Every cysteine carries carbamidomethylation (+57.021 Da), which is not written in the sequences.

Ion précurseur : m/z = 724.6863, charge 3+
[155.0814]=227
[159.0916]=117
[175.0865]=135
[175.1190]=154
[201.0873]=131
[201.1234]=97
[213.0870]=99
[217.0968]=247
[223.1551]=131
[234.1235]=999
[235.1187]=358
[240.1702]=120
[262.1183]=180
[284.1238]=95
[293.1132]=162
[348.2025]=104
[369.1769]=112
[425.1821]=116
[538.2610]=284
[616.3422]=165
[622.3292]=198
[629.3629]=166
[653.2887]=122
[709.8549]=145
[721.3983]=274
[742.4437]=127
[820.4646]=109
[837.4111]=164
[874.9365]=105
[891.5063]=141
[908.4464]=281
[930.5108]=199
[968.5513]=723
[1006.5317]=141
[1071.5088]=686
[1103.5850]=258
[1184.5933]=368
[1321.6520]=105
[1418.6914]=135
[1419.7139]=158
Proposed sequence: NFYELSPHIYALADEAYR [0.99]
Modifications: none | Calculated monoisotopic mass: 2171.0324 Da | Bonds covered: 11 of 17 | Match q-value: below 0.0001 | Observed mass: 2171.037 Da
Marked peaks:
ion	m/z
y1	175.1190
y4	538.2610
y5	653.2887
y7	837.4111
y8	908.4464
y9	1071.5088
y10	1184.5933
y11	1321.6520
y12(2+)	709.8549
b2	262.1183
b3	425.1821
a2	234.1235
int. EA	201.0873
int. LS	201.1234
int. PH	235.1187
int. YE	293.1132
int. PHI	348.2025

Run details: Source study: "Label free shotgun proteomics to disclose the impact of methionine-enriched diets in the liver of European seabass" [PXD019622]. The material is from Dicentrarchus labrax. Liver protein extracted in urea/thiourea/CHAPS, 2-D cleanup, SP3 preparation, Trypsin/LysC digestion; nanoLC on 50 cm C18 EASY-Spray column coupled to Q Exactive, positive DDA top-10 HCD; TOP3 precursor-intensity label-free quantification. Sample details: material: liver; time: 85 days of feeding. The protease here was trypsin. Data were collected on Q Exactive.